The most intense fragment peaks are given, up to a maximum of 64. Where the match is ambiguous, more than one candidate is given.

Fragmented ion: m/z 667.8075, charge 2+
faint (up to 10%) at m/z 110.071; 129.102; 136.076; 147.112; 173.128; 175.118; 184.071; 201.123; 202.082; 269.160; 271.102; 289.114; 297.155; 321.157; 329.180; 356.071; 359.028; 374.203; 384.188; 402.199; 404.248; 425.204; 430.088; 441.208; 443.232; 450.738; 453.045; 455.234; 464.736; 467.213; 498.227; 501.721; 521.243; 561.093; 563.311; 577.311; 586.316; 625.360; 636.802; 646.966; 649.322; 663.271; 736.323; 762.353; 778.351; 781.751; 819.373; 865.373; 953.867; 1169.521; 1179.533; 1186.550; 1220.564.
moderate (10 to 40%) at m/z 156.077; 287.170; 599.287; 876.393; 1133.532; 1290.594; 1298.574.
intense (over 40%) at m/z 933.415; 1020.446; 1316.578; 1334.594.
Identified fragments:
156.077 y1 +H
455.234 y5
599.287 y7 +GS
762.353 y8 +Y
819.373 y9 +G
876.393 y10 +G
933.415 y11 +G
467.213 y11++
1020.446 y12 +S
1133.532 y13 +I
1220.564 y14 +S
202.082 b3 +GGS
402.199 b5 +IS
736.323 b9
1179.533 b15
501.721 y12-H2O++
184.071 b3-H2O
297.155 b4-H2O
384.188 b5-H2O
441.208 b6-H2O
498.227 b7-H2O
374.203 a5
173.128 int. SI-CO
201.123 int. SI
110.071 imm. H
136.076 imm. Y
Suggested sequence: GGSISGGGYGSGGGKH [99%]
Mass error: -0.5 ppm; Bonds covered: 10 of 15; Source protein: Keratin, type II cytoskeletal 2 epidermal (KRT2, P35908); Location: 581-596; Protein's organism: Homo sapiens; Observed mass: 1333.600 Da; Termini: one end was not made by the enzyme; Order not shown by the fragments: G10-S11, G12-K15

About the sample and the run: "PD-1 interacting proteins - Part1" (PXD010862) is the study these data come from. Source species: Mus musculus. Experimental condition: material: CD4+ effector T cells; extract: Strep-Tactin affinity purification of PD-1 complexes. Protease for the digest: trypsin. The mass spectrometer used for acquisition was Orbitrap Fusion Lumos. Where isotope peaks gave a fragment's charge, it was converted to its singly charged m/z.